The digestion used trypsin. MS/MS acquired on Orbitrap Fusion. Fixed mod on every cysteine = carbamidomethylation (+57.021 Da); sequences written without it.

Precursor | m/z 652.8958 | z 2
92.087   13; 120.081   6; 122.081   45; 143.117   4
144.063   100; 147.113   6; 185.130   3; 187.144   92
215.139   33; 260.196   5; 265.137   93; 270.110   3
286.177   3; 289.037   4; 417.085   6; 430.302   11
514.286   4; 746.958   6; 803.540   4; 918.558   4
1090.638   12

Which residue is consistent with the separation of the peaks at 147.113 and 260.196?
The gap equals 113.083 and corresponds to leucine or isoleucine (L/I), which has a residue mass of 113.084.

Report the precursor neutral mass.
1303.777 Da, which is the difference m/z − 1.00728 multiplied by 2.

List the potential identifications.
TLATDILFGLLK - 99%

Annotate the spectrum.
F immonium at 120.081, y1 at 147.113, a2 at 187.144, b2 at 215.139, y2 at 260.196, b3 at 286.177, y4 at 430.302, y7 at 803.540, y8 at 918.558

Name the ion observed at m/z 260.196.
Ion: y2. m/z: 260.196. Corresponds to the last 2 residues (LK), charge 1+.

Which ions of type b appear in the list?
b2 and b3.

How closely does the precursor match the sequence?
That is an error of +1.5 ppm, since the calculated m/z is 652.8948.

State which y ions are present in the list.
y1, y2, y4, y7 and y8.